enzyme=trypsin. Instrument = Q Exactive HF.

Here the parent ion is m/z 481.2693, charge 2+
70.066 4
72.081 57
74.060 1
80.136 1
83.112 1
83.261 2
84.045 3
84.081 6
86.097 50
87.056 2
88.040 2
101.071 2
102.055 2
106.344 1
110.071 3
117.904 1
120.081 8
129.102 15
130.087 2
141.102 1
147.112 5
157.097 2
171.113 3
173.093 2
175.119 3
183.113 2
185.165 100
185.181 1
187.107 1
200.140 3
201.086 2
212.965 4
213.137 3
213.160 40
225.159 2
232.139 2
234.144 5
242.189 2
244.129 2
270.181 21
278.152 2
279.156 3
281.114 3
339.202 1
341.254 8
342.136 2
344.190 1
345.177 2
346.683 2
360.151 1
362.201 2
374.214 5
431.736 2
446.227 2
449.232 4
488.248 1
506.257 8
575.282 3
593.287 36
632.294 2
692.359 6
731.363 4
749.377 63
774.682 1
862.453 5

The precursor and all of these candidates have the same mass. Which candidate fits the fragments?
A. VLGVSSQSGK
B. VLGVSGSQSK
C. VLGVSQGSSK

B, sequence VLGVSGSQSK. Match counts for b and y ions: 10 for A, 13 for B and 11 for C.

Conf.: very strong, 99%
Interpreted peaks: 72.08 is Imm-V, 84.05 is Imm-Q-NH3, 84.08 is Imm-K-NH3, 86.10 is Imm-L/I, 101.07 is Imm-Q, 129.10 is y1-H2O, 130.09 is y1-NH3, 147.11 is y1, 157.10 is GV internal, 171.11 is LG internal, 185.17 is a2, 187.11 is VS internal, 213.16 is b2, 234.14 is y2, 242.19 is a3, 244.13 is GVS internal, 270.18 is b3, 344.19 is y3-H2O, 345.18 is y3-NH3, 346.68 is y7++, 360.15 is SGSQ internal, 362.20 is y3, 431.74 is y9++, 449.23 is y4, 488.25 is y5-H2O, 506.26 is y5, 575.28 is y6-H2O, 593.29 is y6, 692.36 is y7, 731.36 is y8-H2O, 749.38 is y8, 862.45 is y9